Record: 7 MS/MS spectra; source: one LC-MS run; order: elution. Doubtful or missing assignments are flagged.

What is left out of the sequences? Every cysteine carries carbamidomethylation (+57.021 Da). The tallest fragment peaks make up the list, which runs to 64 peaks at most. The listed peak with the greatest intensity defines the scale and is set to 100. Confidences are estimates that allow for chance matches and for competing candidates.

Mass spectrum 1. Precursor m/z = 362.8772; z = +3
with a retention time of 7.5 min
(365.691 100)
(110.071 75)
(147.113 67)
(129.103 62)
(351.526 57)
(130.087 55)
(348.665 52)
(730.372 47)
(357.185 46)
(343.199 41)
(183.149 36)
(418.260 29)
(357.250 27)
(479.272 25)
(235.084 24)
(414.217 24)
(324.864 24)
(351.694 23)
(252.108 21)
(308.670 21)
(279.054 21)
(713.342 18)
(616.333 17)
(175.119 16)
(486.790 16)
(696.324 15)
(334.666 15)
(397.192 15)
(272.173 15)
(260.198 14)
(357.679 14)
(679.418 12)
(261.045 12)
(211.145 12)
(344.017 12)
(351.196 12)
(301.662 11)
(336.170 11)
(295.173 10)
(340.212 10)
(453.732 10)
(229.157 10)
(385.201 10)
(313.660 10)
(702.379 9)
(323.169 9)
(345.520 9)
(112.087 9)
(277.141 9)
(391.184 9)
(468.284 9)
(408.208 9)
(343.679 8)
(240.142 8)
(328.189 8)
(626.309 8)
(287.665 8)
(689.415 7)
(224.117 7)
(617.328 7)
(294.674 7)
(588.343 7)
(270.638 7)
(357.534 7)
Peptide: NHRPPQPLK
ID confidence: 99%
Modifications: none
Bonds covered: 7 of 8
Order not fixed by the main ion series: none
Matched peaks:
(365.691 100) (b6(2+))
(110.071 75) (immonium H)
(147.113 67) (y1)
(129.103 62) (y1-H2O)
(351.526 57) (unknown)
(130.087 55) (y1-NH3)
(348.665 52) (unknown)
(730.372 47) (b6)
(357.185 46) (unknown)
(343.199 41) (unknown)
(183.149 36) (internal PL-CO)
(418.260 29) (y7(2+))
(357.250 27) (y3)
(479.272 25) (internal RPPQ)
(235.084 24) (b2-NH3)
(414.217 24) (b7(2+))
(324.864 24) (y8(3+))
(351.694 23) (unknown)
(252.108 21) (b2)
(308.670 21) (unknown)
(279.054 21) (unknown)
(713.342 18) (b6-NH3)
(616.333 17) (unknown)
(175.119 16) (unknown)
(486.790 16) (y8(2+))
(696.324 15) (unknown)
(334.666 15) (unknown)
(397.192 15) (unknown)
(272.173 15) (unknown)
(260.198 14) (y2)
(357.679 14) (unknown)
(679.418 12) (y6)
(261.045 12) (unknown)
(211.145 12) (internal PL)
(344.017 12) (unknown)
(351.196 12) (unknown)
(301.662 11) (b5(2+))
(336.170 11) (unknown)
(295.173 10) (unknown)
(340.212 10) (y6(2+))
(453.732 10) (unknown)
(229.157 10) (unknown)
(385.201 10) (unknown)
(313.660 10) (unknown)
(702.379 9) (a6)
(323.169 9) (internal PPQ)
(345.520 9) (unknown)
(112.087 9) (immonium R-NH3)
(277.141 9) (unknown)
(391.184 9) (b3-NH3)
(468.284 9) (y4-NH3)
(408.208 9) (b3)
(343.679 8) (unknown)
(240.142 8) (unknown)
(328.189 8) (unknown)
(626.309 8) (unknown)
(287.665 8) (unknown)
(689.415 7) (unknown)
(224.117 7) (a2)
(617.328 7) (unknown)
(294.674 7) (unknown)
(588.343 7) (unknown)
(270.638 7) (unknown)
(357.534 7) (unknown)

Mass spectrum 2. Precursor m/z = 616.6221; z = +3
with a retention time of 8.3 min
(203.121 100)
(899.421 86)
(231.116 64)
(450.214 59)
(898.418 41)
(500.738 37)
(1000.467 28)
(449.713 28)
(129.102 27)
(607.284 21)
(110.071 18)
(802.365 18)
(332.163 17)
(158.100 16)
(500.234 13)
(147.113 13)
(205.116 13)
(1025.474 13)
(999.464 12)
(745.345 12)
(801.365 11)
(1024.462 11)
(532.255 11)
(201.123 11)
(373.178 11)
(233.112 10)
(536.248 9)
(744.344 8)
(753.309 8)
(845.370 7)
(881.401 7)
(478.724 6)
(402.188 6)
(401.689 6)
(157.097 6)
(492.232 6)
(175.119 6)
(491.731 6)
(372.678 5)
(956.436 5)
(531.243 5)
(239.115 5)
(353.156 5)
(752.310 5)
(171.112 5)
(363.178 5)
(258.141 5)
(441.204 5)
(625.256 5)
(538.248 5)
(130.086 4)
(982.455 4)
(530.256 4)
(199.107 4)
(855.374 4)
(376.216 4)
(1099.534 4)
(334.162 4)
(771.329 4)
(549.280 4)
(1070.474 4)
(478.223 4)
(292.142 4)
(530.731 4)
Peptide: HTNPVVEN(deam)GQTHPCQK with an M+1 precursor
ID confidence: 85%
Other contenders: other [15%]
Modifications: deamidation on N8
Bonds covered: 9 of 15
Order not fixed by the main ion series: H1-T2, V6-E7, Q10-H12, P13-Q15
Matched peaks:
(203.121 100) (unknown)
(899.421 86) (y7 13C)
(231.116 64) (unknown)
(450.214 59) (b4)
(898.418 41) (y7)
(500.738 37) (unknown)
(1000.467 28) (unknown)
(449.713 28) (y7(2+))
(129.102 27) (y1-H2O)
(607.284 21) (unknown)
(110.071 18) (immonium H)
(802.365 18) (unknown)
(332.163 17) (unknown)
(158.100 16) (unknown)
(500.234 13) (unknown)
(147.113 13) (y1)
(205.116 13) (unknown)
(1025.474 13) (unknown)
(999.464 12) (unknown)
(745.345 12) (unknown)
(801.365 11) (unknown)
(1024.462 11) (unknown)
(532.255 11) (y4)
(201.123 11) (unknown)
(373.178 11) (unknown)
(233.112 10) (unknown)
(536.248 9) (unknown)
(744.344 8) (unknown)
(753.309 8) (unknown)
(845.370 7) (unknown)
(881.401 7) (y7-NH3)
(478.724 6) (y8(2+) 13C)
(402.188 6) (unknown)
(401.689 6) (unknown)
(157.097 6) (unknown)
(492.232 6) (unknown)
(175.119 6) (unknown)
(491.731 6) (unknown)
(372.678 5) (unknown)
(956.436 5) (unknown)
(531.243 5) (unknown)
(239.115 5) (b2)
(353.156 5) (b3)
(752.310 5) (unknown)
(171.112 5) (unknown)
(363.178 5) (unknown)
(258.141 5) (y2-NH3)
(441.204 5) (y7-NH3(2+))
(625.256 5) (unknown)
(538.248 5) (unknown)
(130.086 4) (y1-NH3)
(982.455 4) (unknown)
(530.256 4) (b10-H2O(2+))
(199.107 4) (unknown)
(855.374 4) (unknown)
(376.216 4) (unknown)
(1099.534 4) (unknown)
(334.162 4) (unknown)
(771.329 4) (unknown)
(549.280 4) (b5)
(1070.474 4) (y9)
(478.223 4) (y8(2+))
(292.142 4) (unknown)
(530.731 4) (b10-NH3(2+))

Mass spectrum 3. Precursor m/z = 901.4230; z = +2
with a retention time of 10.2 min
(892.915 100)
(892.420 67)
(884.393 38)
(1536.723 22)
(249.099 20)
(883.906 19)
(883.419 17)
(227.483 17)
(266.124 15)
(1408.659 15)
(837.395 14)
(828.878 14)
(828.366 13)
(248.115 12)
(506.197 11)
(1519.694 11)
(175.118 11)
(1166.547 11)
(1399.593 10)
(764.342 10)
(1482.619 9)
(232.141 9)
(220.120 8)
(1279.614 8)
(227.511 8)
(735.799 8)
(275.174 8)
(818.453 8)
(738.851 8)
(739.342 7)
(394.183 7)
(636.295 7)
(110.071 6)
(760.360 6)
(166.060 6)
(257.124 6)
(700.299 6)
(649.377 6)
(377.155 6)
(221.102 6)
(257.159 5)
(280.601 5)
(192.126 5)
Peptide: QHQELQEQEVQQQK and a sodium ion in place of a proton (+21.982 Da), position not fixed by the fragments
ID confidence: 90%
Matched peaks:
(892.915 100) (parent-NH3(2+))
(892.420 67) (parent-H2O(2+))
(884.393 38) (unknown)
(1536.723 22) (y12)
(249.099 20) (b2-NH3)
(883.906 19) (unknown)
(883.419 17) (unknown)
(227.483 17) (unknown)
(266.124 15) (b2)
(1408.659 15) (y11)
(837.395 14) (y13(2+))
(828.878 14) (y13-NH3(2+))
(828.366 13) (b13(2+))
(248.115 12) (b2-H2O)
(506.197 11) (b4-NH3)
(1519.694 11) (y12-NH3)
(175.118 11) (unknown)
(1166.547 11) (y9)
(1399.593 10) (unknown)
(764.342 10) (b12(2+))
(1482.619 9) (unknown)
(232.141 9) (unknown)
(220.120 8) (unknown)
(1279.614 8) (y10)
(227.511 8) (unknown)
(735.799 8) (unknown)
(275.174 8) (y2)
(818.453 8) (unknown)
(738.851 8) (unknown)
(739.342 7) (unknown)
(394.183 7) (b3)
(636.295 7) (b10(2+))
(110.071 6) (immonium H)
(760.360 6) (y12-NH3(2+))
(166.060 6) (unknown)
(257.124 6) (internal QQ)
(700.299 6) (unknown)
(649.377 6) (unknown)
(377.155 6) (b3-NH3)
(221.102 6) (unknown)
(257.159 5) (y2-H2O)
(280.601 5) (unknown)
(192.126 5) (unknown)

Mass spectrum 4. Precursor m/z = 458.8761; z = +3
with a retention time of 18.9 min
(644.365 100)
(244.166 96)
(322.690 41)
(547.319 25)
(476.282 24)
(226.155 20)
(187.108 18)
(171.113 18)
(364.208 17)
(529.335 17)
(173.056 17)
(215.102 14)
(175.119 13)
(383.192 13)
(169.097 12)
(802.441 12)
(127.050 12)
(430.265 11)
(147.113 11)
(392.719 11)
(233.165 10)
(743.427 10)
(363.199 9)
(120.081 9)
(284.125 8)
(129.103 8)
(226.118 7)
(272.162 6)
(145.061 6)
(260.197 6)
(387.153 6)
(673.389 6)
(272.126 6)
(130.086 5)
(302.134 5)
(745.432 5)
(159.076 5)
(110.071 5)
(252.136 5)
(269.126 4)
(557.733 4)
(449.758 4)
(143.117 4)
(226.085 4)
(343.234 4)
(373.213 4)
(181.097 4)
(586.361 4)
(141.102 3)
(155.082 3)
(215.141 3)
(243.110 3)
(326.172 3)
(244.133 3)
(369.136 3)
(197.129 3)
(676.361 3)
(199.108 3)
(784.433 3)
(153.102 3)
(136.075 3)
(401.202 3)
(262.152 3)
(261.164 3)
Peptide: none found

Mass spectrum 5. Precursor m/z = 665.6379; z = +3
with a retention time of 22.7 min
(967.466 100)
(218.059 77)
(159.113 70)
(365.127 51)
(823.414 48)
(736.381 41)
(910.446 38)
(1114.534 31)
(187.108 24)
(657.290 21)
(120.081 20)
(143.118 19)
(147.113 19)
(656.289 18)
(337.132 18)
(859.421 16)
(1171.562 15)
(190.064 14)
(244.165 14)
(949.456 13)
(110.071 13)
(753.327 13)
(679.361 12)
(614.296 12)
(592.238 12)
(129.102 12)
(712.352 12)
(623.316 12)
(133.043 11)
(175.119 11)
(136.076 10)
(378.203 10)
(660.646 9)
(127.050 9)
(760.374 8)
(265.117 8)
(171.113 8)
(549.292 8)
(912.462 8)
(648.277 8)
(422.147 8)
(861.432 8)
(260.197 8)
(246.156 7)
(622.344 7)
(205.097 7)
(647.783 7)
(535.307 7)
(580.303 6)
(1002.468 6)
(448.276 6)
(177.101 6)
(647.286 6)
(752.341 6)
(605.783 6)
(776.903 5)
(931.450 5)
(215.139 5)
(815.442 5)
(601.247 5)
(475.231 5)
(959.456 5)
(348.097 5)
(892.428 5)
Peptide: SVADGYSENNVFYGHHAK
ID confidence: 80%
Other contenders: other [20%]
Matched peaks:
(967.466 100) (unknown)
(218.059 77) (unknown)
(159.113 70) (a2)
(365.127 51) (unknown)
(823.414 48) (unknown)
(736.381 41) (unknown)
(910.446 38) (unknown)
(1114.534 31) (unknown)
(187.108 24) (b2)
(657.290 21) (unknown)
(120.081 20) (immonium F)
(143.118 19) (unknown)
(147.113 19) (y1)
(656.289 18) (unknown)
(337.132 18) (unknown)
(859.421 16) (y7)
(1171.562 15) (unknown)
(190.064 14) (unknown)
(244.165 14) (unknown)
(949.456 13) (unknown)
(110.071 13) (immonium H)
(753.327 13) (unknown)
(679.361 12) (unknown)
(614.296 12) (unknown)
(592.238 12) (unknown)
(129.102 12) (y1-H2O)
(712.352 12) (y6)
(623.316 12) (unknown)
(133.043 11) (unknown)
(175.119 11) (unknown)
(136.076 10) (immonium Y)
(378.203 10) (unknown)
(660.646 9) (unknown)
(127.050 9) (unknown)
(760.374 8) (unknown)
(265.117 8) (unknown)
(171.113 8) (unknown)
(549.292 8) (y5)
(912.462 8) (unknown)
(648.277 8) (unknown)
(422.147 8) (unknown)
(861.432 8) (unknown)
(260.197 8) (unknown)
(246.156 7) (unknown)
(622.344 7) (unknown)
(205.097 7) (unknown)
(647.783 7) (unknown)
(535.307 7) (unknown)
(580.303 6) (unknown)
(1002.468 6) (unknown)
(448.276 6) (unknown)
(177.101 6) (unknown)
(647.286 6) (unknown)
(752.341 6) (unknown)
(605.783 6) (unknown)
(776.903 5) (unknown)
(931.450 5) (unknown)
(215.139 5) (unknown)
(815.442 5) (unknown)
(601.247 5) (unknown)
(475.231 5) (unknown)
(959.456 5) (unknown)
(348.097 5) (unknown)
(892.428 5) (unknown)

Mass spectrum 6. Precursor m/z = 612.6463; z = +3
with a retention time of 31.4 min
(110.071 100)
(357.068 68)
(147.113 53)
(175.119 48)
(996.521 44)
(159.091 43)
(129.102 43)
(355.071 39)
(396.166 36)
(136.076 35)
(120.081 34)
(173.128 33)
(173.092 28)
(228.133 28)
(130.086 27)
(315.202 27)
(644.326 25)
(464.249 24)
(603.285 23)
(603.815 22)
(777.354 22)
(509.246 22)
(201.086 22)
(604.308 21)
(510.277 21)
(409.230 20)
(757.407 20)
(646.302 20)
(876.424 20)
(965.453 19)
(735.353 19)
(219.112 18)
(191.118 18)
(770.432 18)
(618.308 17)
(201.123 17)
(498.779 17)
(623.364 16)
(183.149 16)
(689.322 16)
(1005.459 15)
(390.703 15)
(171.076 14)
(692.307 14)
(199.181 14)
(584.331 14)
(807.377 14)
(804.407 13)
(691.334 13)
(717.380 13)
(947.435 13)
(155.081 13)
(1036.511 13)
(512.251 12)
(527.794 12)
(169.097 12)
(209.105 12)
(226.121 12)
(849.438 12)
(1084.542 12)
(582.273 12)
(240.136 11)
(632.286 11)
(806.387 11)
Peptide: AHPQEEATTLLEEAPAK with an M+1 precursor
ID confidence: 80%
Other contenders: other [20%]
Matched peaks:
(110.071 100) (immonium H)
(357.068 68) (unknown)
(147.113 53) (y1)
(175.119 48) (unknown)
(996.521 44) (unknown)
(159.091 43) (unknown)
(129.102 43) (y1-H2O)
(355.071 39) (unknown)
(396.166 36) (unknown)
(136.076 35) (unknown)
(120.081 34) (unknown)
(173.128 33) (unknown)
(173.092 28) (unknown)
(228.133 28) (unknown)
(130.086 27) (y1-NH3)
(315.202 27) (y3)
(644.326 25) (y6)
(464.249 24) (unknown)
(603.285 23) (unknown)
(603.815 22) (unknown)
(777.354 22) (unknown)
(509.246 22) (unknown)
(201.086 22) (unknown)
(604.308 21) (unknown)
(510.277 21) (unknown)
(409.230 20) (unknown)
(757.407 20) (y7)
(646.302 20) (unknown)
(876.424 20) (unknown)
(965.453 19) (unknown)
(735.353 19) (unknown)
(219.112 18) (unknown)
(191.118 18) (unknown)
(770.432 18) (unknown)
(618.308 17) (unknown)
(201.123 17) (y2-NH3)
(498.779 17) (unknown)
(623.364 16) (unknown)
(183.149 16) (unknown)
(689.322 16) (unknown)
(1005.459 15) (unknown)
(390.703 15) (unknown)
(171.076 14) (unknown)
(692.307 14) (b6)
(199.181 14) (unknown)
(584.331 14) (unknown)
(807.377 14) (unknown)
(804.407 13) (unknown)
(691.334 13) (unknown)
(717.380 13) (unknown)
(947.435 13) (b9-H2O)
(155.081 13) (unknown)
(1036.511 13) (unknown)
(512.251 12) (unknown)
(527.794 12) (y10-H2O(2+))
(169.097 12) (unknown)
(209.105 12) (b2)
(226.121 12) (unknown)
(849.438 12) (unknown)
(1084.542 12) (unknown)
(582.273 12) (unknown)
(240.136 11) (internal APA)
(632.286 11) (unknown)
(806.387 11) (unknown)

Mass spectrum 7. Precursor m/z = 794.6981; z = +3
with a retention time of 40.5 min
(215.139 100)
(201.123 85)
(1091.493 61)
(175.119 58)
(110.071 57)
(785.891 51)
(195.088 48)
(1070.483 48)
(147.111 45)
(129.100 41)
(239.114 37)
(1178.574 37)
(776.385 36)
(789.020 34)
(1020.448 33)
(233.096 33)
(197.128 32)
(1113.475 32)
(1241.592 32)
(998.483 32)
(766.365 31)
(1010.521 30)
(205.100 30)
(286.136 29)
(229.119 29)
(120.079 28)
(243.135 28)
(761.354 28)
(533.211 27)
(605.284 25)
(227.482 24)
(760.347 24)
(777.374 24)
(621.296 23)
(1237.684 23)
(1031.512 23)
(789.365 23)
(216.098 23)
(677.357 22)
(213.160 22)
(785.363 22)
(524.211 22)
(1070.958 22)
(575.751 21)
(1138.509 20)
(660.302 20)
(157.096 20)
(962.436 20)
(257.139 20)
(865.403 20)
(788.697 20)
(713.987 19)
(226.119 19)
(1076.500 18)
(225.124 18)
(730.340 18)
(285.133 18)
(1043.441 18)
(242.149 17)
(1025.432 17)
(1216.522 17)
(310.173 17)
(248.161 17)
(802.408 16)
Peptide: ELTDGHFENILADNSVNDQTK + a sodium ion in place of a proton (+21.982 Da) (site open)
ID confidence: 40%
Other contenders: other [60%]
Matched peaks:
(215.139 100) (a2)
(201.123 85) (unknown)
(1091.493 61) (y10)
(175.119 58) (unknown)
(110.071 57) (immonium H)
(785.891 51) (unknown)
(195.088 48) (unknown)
(1070.483 48) (y19(2+))
(147.111 45) (y1)
(129.100 41) (y1-H2O)
(239.114 37) (unknown)
(1178.574 37) (unknown)
(776.385 36) (unknown)
(789.020 34) (parent-NH3(3+))
(1020.448 33) (y9)
(233.096 33) (unknown)
(197.128 32) (unknown)
(1113.475 32) (unknown)
(1241.592 32) (unknown)
(998.483 32) (unknown)
(766.365 31) (unknown)
(1010.521 30) (unknown)
(205.100 30) (unknown)
(286.136 29) (unknown)
(229.119 29) (unknown)
(120.079 28) (immonium F)
(243.135 28) (b2)
(761.354 28) (unknown)
(533.211 27) (b9(2+))
(605.284 25) (y5)
(227.482 24) (unknown)
(760.347 24) (unknown)
(777.374 24) (unknown)
(621.296 23) (unknown)
(1237.684 23) (unknown)
(1031.512 23) (unknown)
(789.365 23) (unknown)
(216.098 23) (unknown)
(677.357 22) (unknown)
(213.160 22) (unknown)
(785.363 22) (unknown)
(524.211 22) (b9-H2O(2+))
(1070.958 22) (unknown)
(575.751 21) (unknown)
(1138.509 20) (unknown)
(660.302 20) (unknown)
(157.096 20) (unknown)
(962.436 20) (y17(2+))
(257.139 20) (unknown)
(865.403 20) (y15(2+))
(788.697 20) (parent-H2O(3+))
(713.987 19) (y19(3+))
(226.119 19) (unknown)
(1076.500 18) (unknown)
(225.124 18) (b2-H2O)
(730.340 18) (b13-H2O(2+))
(285.133 18) (unknown)
(1043.441 18) (unknown)
(242.149 17) (unknown)
(1025.432 17) (unknown)
(1216.522 17) (unknown)
(310.173 17) (unknown)
(248.161 17) (y2)
(802.408 16) (unknown)

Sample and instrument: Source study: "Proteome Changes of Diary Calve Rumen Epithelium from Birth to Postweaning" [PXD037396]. Sample origin: Bos taurus. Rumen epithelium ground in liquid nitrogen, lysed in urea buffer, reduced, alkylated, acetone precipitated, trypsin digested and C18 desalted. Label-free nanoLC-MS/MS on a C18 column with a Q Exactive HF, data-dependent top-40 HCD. The sample: strain: Holstein; material: rumen epithelium. The digesting enzyme was trypsin. Note that the data were acquired on Q Exactive HF with HCD fragmentation.